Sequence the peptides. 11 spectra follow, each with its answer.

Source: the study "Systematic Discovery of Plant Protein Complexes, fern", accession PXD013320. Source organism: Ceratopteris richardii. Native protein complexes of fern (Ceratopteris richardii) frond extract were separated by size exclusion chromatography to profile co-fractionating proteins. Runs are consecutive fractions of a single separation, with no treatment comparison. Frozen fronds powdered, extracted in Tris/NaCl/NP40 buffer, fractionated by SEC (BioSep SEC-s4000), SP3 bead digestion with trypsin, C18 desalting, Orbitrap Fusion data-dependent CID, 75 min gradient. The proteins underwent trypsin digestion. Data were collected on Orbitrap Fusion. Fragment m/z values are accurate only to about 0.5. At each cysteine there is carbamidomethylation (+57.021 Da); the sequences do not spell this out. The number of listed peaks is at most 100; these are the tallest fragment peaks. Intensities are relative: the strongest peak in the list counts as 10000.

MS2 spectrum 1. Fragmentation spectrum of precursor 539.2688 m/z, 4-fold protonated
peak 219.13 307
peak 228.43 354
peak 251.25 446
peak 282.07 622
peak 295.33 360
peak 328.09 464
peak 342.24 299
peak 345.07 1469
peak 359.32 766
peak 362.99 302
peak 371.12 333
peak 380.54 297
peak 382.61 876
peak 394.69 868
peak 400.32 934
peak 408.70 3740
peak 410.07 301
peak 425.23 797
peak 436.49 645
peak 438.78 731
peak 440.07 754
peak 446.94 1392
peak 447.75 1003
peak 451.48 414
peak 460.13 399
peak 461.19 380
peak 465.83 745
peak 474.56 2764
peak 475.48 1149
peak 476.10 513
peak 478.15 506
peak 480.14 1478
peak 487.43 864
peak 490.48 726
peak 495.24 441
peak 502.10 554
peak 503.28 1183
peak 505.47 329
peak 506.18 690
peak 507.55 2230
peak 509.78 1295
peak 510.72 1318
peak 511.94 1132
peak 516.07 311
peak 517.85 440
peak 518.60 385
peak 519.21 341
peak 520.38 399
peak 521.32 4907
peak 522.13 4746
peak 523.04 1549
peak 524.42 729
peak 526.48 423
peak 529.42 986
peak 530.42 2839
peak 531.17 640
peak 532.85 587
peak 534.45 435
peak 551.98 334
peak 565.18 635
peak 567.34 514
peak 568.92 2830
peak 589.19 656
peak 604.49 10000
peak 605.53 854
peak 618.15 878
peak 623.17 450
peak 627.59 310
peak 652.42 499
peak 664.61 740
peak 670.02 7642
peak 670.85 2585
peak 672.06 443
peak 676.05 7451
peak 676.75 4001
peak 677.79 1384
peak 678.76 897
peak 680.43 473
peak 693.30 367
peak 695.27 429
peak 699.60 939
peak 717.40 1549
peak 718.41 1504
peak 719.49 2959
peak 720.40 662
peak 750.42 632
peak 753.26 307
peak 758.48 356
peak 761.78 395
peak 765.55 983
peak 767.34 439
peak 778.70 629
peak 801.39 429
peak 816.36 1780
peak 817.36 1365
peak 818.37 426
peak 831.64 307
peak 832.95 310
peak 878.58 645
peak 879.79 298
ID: GAPHPASVVMADAWNKPYSR, probability 0.99
PTMs: none
Molecular formula: C96H144N28O27S
Share of listed intensity explained: 40%
Peak labels:
425.23: y3
382.61: y6^2
568.92: y9^2
604.49: y10^2
670.02: y11^2
446.94: y11^3
719.49: y12^2
480.14: y12^3
676.05: y18^3
460.13: b5
531.17: b6
618.15: b7
717.40: b8
816.36: b9
408.70: b9^2
509.78: b11^2
345.07: b4-H2O

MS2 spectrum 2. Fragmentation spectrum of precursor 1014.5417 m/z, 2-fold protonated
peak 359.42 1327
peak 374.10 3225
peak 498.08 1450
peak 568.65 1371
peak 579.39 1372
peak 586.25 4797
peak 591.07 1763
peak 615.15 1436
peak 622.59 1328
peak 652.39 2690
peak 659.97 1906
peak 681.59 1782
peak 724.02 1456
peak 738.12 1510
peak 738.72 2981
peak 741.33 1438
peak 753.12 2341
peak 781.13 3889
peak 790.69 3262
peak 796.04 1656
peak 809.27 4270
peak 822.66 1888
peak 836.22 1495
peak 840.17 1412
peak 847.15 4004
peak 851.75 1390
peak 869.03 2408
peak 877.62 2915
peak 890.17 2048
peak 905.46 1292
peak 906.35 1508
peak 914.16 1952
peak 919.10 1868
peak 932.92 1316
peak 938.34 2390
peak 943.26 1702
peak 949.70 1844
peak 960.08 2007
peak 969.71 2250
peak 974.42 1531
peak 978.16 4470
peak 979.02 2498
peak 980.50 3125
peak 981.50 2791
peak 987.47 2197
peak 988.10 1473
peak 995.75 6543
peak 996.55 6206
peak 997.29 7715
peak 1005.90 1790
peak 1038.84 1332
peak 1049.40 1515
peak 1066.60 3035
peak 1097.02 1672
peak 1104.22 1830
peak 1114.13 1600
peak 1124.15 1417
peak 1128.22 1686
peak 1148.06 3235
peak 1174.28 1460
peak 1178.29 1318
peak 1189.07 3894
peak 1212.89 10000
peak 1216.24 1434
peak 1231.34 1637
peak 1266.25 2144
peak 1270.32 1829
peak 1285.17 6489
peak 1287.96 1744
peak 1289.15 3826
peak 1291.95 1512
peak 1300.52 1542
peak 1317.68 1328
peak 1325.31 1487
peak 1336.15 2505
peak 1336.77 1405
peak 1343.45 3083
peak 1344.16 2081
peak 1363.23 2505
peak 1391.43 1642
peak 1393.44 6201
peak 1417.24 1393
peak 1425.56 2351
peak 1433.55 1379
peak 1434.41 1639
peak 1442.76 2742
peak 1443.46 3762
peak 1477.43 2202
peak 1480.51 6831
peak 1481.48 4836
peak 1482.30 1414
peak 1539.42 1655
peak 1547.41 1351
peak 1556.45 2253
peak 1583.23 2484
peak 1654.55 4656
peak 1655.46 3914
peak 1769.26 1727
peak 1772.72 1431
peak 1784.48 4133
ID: GYDLVSGGTENHLVLVNLK, probability 0.99
PTMs: none
Molecular formula: C90H146N24O29
Share of listed intensity explained: 19%
Peak labels:
374.10: y3
586.25: y5
1049.40: y9
1393.44: y13
1480.51: y14
790.69: y15^2
847.15: y16^2
1343.45: b13
1654.55: b16
1425.56: b14-NH3
1481.48: y14 isotope
1655.46: b16 isotope

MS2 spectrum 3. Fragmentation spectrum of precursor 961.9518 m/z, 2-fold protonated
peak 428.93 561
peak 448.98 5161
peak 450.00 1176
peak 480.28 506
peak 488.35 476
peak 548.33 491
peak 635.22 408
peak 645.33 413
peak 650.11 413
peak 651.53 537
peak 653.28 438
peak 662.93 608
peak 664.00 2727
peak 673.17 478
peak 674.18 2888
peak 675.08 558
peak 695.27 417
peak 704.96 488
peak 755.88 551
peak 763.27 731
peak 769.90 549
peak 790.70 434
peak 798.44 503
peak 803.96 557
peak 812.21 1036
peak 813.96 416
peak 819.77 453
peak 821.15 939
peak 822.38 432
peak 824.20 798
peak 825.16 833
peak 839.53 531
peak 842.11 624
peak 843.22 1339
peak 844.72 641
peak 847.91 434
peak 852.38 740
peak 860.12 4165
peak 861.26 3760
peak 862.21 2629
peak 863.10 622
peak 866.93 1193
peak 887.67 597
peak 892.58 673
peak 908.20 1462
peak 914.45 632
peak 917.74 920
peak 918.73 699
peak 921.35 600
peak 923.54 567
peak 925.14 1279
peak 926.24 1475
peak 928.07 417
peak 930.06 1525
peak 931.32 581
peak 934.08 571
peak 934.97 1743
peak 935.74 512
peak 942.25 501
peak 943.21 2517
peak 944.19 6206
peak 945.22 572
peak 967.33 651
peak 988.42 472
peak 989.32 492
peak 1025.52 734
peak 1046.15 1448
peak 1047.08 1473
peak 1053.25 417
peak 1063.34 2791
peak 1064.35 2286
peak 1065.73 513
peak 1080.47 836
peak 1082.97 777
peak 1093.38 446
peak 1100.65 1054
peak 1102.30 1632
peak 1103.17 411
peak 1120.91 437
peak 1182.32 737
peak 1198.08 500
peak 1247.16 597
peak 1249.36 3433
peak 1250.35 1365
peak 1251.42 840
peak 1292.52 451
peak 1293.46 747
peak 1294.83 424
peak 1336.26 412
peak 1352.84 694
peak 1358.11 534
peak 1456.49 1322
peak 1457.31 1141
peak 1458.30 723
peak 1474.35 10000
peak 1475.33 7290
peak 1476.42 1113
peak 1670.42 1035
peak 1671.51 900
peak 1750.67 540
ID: FDPTNVFNQPQSVPVSM[Oxidation], probability 0.99
PTMs: oxidation on M17
Molecular formula: C85H127N21O28S
Share of listed intensity explained: 45%
Peak labels:
448.98: y4
635.22: y6
763.27: y7
860.12: y8
988.42: y9
1102.30: y10
1249.36: y11
674.18: b6
821.15: b7
1063.34: b9
1474.35: b13
1670.42: b15
842.11: y8-H2O
843.22: y8-NH3
1046.15: b9-NH3
1456.49: b13-H2O
450.00: y4 isotope
675.08: b6 isotope
1064.35: b9 isotope
1103.17: y10 isotope
1250.35: y11 isotope
1457.31: b13-H2O isotope
1475.33: b13 isotope
1671.51: b15 isotope

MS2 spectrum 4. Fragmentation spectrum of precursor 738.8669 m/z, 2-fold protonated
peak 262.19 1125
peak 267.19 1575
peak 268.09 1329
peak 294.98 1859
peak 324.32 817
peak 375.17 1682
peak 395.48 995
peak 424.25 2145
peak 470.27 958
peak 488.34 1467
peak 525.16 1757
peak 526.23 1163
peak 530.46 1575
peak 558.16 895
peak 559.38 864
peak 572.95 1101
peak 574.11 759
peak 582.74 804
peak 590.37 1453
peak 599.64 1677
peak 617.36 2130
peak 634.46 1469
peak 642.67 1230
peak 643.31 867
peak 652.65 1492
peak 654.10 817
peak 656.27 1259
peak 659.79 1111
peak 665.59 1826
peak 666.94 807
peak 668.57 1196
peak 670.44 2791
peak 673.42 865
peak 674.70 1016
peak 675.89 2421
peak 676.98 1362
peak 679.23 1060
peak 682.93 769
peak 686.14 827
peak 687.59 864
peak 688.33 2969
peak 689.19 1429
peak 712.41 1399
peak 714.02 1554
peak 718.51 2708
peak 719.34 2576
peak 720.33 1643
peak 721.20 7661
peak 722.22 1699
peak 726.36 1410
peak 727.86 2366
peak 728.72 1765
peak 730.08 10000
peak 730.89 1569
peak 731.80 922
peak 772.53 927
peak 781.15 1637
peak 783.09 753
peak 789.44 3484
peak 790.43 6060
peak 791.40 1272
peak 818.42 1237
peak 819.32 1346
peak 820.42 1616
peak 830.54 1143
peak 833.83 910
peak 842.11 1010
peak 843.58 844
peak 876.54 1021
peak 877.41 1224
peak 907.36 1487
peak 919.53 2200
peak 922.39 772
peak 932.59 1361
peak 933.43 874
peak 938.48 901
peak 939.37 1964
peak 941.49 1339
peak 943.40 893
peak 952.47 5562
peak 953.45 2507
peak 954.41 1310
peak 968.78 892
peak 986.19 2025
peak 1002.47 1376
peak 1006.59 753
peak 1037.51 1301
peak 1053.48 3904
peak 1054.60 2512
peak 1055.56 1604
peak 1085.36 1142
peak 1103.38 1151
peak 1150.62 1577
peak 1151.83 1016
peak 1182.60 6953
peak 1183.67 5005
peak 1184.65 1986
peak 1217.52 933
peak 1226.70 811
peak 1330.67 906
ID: FFETYATELLDK, probability 0.99
PTMs: none
Molecular formula: C70H101N13O22
Share of listed intensity explained: 36%
Peak labels:
262.19: y2
375.17: y3
488.34: y4
617.36: y5
718.51: y6
789.44: y7
395.48: y7^2
952.47: y8
1053.48: y9
1182.60: y10
665.59: y11^2
424.25: b3
525.16: b4
688.33: b5
1330.67: b11
470.27: y4-H2O
267.19: a2
730.08: p-H2O^2
689.19: b5 isotope
953.45: y8 isotope
1054.60: y9 isotope
1183.67: y10 isotope

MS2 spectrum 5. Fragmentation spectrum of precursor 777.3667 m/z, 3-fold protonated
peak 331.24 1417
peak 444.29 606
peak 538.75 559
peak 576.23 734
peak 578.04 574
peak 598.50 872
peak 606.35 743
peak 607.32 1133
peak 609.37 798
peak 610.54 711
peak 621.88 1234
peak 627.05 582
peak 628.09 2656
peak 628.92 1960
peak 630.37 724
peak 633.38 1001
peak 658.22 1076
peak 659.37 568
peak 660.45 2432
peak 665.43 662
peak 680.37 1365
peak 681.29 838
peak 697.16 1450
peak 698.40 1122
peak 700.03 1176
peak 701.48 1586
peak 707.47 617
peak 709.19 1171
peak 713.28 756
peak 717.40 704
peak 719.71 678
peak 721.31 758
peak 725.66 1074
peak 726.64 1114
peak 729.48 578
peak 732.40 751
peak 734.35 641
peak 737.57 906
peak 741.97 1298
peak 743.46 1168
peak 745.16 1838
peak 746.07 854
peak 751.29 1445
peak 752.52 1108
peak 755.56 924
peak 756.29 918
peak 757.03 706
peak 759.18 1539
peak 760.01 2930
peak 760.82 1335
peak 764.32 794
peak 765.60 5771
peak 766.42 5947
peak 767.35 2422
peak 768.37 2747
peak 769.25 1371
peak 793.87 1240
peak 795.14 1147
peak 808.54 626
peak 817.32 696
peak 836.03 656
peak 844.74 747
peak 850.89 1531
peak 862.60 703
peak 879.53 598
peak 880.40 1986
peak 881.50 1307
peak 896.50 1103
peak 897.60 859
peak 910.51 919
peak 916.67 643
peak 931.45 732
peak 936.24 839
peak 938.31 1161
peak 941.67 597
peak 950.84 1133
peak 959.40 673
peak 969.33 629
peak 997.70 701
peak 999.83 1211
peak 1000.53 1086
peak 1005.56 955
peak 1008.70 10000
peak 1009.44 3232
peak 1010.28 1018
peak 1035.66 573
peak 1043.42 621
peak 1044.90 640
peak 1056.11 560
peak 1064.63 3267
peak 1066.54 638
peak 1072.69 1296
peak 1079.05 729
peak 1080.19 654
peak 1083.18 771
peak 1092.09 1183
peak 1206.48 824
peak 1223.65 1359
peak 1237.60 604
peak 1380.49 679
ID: WQDAIQHVDNGGESIAEFWK, probability 0.99
PTMs: none
Molecular formula: C105H148N28O33
Share of listed intensity explained: 21%
Peak labels:
609.37: y4
680.37: y5
880.40: y7
1009.44: y8
1066.54: y9
1237.60: y11
726.64: y13^2
795.14: y14^2
950.84: y17^2
1008.70: y18^2
1072.69: y19^2
879.53: b7
881.50: y7 isotope
1010.28: y8 isotope

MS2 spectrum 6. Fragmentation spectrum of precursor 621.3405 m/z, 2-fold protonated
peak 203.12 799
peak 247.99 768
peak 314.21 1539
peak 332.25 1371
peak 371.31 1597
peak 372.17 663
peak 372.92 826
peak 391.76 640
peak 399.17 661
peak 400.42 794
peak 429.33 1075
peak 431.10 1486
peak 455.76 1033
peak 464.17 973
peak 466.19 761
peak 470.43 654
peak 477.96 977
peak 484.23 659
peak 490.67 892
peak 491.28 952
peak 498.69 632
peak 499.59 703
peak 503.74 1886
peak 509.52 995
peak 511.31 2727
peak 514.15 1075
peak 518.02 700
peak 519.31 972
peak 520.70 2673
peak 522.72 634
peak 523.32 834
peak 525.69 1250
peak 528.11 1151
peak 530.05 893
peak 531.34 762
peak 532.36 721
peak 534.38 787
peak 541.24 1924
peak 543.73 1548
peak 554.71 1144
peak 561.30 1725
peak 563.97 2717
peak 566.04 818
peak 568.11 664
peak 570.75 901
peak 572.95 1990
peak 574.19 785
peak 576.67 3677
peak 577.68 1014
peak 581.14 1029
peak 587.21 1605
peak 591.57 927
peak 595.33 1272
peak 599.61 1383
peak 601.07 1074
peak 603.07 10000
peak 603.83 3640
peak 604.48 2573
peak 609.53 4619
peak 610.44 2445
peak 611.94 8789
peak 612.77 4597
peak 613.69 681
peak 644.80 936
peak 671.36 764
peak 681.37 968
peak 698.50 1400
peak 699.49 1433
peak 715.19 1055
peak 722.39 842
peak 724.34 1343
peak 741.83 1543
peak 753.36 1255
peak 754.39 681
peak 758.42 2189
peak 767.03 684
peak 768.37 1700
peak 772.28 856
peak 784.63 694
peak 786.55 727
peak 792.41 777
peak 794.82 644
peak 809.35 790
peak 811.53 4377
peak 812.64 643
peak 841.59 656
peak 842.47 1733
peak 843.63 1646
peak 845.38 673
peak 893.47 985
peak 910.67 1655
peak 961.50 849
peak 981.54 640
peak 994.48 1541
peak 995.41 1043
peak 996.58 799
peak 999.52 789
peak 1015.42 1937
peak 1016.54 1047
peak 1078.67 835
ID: DSEVLHSLLTK, probability 0.99
PTMs: none
Molecular formula: C54H92N14O19
Share of listed intensity explained: 22%
Peak labels:
247.99: y2
561.30: y5
698.50: y6
811.53: y7
910.67: y8
563.97: y10^2
203.12: b2
332.25: b3
431.10: b4
681.37: b6
768.37: b7
994.48: b9
314.21: b3-H2O
611.94: p-H2O^2
812.64: y7 isotope
995.41: b9 isotope

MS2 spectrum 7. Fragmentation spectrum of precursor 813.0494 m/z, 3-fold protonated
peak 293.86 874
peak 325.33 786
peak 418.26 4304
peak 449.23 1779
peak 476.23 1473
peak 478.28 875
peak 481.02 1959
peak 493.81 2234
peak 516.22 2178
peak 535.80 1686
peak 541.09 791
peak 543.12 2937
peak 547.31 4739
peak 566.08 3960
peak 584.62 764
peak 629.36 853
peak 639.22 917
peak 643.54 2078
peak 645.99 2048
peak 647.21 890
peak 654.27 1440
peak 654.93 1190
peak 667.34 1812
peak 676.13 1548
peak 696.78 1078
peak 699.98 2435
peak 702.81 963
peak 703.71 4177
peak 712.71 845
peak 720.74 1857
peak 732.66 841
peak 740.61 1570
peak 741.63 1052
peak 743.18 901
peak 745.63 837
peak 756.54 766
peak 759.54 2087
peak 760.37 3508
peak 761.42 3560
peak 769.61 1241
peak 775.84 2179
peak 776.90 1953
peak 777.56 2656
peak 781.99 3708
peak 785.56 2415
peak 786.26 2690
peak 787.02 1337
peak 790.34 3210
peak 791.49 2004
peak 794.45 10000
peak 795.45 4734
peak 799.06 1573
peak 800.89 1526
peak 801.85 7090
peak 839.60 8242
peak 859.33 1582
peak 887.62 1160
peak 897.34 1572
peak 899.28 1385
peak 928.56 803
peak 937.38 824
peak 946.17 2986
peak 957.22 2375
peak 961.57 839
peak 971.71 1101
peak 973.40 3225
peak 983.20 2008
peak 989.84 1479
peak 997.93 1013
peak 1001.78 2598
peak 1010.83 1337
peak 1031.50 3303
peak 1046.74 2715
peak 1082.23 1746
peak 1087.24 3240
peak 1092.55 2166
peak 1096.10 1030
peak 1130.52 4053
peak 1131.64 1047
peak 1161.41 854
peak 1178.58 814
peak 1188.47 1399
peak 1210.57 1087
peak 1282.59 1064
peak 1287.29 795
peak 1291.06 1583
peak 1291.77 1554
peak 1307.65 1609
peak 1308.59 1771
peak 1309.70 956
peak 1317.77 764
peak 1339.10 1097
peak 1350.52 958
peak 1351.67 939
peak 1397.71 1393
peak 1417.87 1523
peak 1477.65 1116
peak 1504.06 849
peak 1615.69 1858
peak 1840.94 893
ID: AAGGHAFSNM[Oxidation]AVGYNNVNVEAATR, probability 0.90
PTMs: oxidation on M10
Molecular formula: C102H157N33O35S
Share of listed intensity explained: 29%
Peak labels:
418.26: y4
547.31: y5
760.37: y7
859.33: y8
973.40: y9
1307.65: y12
654.27: y12^2
703.71: y13^2
1477.65: y14
1031.50: b11
516.22: b11^2
1130.52: b12
566.08: b12^2
1350.52: b14
676.13: b14^2
839.60: b17^2
946.17: b19^2
629.36: y6-NH3
887.62: b18-H2O^2
1131.64: b12 isotope
1351.67: b14 isotope

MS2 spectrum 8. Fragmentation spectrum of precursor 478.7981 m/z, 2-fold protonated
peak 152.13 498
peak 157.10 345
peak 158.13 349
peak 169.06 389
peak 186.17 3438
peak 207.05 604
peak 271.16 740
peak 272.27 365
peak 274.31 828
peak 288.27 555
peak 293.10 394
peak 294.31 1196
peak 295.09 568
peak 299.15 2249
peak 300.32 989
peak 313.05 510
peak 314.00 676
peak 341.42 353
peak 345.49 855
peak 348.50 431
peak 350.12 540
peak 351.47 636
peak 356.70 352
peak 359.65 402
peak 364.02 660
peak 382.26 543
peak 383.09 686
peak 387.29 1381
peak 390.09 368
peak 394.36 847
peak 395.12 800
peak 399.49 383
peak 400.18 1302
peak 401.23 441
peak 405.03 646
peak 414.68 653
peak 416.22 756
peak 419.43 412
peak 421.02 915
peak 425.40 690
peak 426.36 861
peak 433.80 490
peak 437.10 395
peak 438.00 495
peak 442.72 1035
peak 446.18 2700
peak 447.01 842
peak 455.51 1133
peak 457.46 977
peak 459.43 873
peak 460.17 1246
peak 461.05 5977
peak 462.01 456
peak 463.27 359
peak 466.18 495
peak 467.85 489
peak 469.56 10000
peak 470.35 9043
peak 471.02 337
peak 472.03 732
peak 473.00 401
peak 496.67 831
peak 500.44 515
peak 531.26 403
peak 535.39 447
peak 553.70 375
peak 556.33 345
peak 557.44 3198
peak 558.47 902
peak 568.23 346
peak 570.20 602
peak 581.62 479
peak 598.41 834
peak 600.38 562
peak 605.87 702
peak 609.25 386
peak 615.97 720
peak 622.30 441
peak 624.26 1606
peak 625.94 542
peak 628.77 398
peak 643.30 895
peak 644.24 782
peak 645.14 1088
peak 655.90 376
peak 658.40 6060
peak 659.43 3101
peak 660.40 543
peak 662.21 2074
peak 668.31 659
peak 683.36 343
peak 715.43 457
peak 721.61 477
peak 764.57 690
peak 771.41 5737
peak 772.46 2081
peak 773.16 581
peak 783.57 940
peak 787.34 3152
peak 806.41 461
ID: GQLTGIIVR, probability 0.99
PTMs: none
Molecular formula: C42H77N13O12
Share of listed intensity explained: 38%
Peak labels:
274.31: y2
387.29: y3
500.44: y4
557.44: y5
658.40: y6
771.41: y7
186.17: b2
299.15: b3
400.18: b4
683.36: b7
169.06: b2-NH3
382.26: b4-H2O
764.57: b8-H2O
271.16: a3
469.56: p-H2O^2
401.23: b4 isotope
558.47: y5 isotope
659.43: y6 isotope
772.46: y7 isotope

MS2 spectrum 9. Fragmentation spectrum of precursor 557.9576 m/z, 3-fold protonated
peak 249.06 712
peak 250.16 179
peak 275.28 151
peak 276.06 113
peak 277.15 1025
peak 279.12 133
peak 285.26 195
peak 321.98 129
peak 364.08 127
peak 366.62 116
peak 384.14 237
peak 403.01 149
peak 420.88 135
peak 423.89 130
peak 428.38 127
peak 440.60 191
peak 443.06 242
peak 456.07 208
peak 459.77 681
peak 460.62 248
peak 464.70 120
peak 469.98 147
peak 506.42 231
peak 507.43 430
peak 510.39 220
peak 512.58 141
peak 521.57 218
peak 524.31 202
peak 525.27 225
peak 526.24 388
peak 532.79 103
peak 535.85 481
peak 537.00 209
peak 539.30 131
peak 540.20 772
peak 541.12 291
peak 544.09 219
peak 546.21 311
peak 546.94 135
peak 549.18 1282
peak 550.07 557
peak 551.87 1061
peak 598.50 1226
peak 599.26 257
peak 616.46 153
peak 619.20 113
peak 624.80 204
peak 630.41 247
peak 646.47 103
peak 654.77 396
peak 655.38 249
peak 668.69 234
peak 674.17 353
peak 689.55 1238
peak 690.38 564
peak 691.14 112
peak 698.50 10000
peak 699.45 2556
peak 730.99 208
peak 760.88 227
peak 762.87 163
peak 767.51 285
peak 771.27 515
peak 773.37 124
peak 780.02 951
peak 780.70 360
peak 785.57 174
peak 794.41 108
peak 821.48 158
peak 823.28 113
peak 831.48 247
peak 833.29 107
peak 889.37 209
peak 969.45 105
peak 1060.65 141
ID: LYSIASSALGDFGDKK, probability 0.90
PTMs: none
Molecular formula: C75H118N18O25
Share of listed intensity explained: 45%
Peak labels:
598.50: y12^2
654.77: y13^2
698.50: y14^2
780.02: y15^2
277.15: b2
689.55: y14-H2O^2
551.87: p-H2O^3

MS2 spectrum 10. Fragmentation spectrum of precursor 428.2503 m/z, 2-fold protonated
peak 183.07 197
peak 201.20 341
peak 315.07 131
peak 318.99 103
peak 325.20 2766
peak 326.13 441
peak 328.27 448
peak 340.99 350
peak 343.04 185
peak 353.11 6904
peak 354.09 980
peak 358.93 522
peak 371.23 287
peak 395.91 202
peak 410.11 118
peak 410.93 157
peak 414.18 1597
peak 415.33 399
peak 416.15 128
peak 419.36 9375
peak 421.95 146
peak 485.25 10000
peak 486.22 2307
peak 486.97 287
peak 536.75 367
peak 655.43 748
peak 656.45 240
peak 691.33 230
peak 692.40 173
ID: EAGIAPGIK, probability 0.90
PTMs: none
Molecular formula: C38H66N10O12
Share of listed intensity explained: 84%
Peak labels:
414.18: y4
485.25: y5
655.43: y7
328.27: y7^2
201.20: b2
371.23: b4
353.11: b4-H2O
691.33: b8-H2O
419.36: p-H2O^2
354.09: b4-H2O isotope
415.33: y4 isotope
486.22: y5 isotope
656.45: y7 isotope

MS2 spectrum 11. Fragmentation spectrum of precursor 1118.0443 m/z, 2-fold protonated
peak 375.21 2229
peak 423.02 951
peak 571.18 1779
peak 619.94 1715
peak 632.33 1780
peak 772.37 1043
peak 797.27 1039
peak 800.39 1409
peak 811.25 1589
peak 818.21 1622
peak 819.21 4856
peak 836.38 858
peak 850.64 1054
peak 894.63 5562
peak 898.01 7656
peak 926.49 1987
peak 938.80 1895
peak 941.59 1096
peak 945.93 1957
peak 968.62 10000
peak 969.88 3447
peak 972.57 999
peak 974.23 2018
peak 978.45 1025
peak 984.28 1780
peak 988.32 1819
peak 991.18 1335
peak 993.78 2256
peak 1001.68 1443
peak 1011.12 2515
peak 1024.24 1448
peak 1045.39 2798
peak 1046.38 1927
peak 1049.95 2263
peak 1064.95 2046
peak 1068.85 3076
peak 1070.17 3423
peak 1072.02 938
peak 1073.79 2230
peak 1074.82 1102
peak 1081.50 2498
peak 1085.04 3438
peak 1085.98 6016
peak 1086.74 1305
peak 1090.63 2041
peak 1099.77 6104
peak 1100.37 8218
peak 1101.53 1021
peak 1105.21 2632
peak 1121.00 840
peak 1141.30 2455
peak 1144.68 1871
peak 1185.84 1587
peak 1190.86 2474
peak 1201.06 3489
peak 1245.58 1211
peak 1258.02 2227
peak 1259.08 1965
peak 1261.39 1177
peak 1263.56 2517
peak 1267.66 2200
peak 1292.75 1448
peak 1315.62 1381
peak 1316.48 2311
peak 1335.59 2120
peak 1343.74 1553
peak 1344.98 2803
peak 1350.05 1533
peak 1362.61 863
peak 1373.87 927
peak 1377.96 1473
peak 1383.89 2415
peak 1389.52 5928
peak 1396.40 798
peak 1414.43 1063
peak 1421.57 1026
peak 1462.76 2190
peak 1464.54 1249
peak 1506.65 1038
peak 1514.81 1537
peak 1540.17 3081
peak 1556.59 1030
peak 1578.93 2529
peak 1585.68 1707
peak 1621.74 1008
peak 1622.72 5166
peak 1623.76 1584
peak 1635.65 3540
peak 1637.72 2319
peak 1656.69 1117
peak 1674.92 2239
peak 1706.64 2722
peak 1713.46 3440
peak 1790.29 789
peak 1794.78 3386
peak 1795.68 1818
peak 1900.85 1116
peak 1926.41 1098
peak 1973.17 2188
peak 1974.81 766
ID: AVASISAGNDDAIGTM[Oxidation]IADAIDK, probability 0.90
PTMs: oxidation on M16
Molecular formula: C92H155N25O37S
Share of listed intensity explained: 9%
Peak labels:
375.21: y3
632.33: y6
1464.54: y14
1635.65: y16
1706.64: y17
1343.74: b15
1674.92: b18
984.28: b11-NH3
1585.68: b17-H2O
1656.69: b18-H2O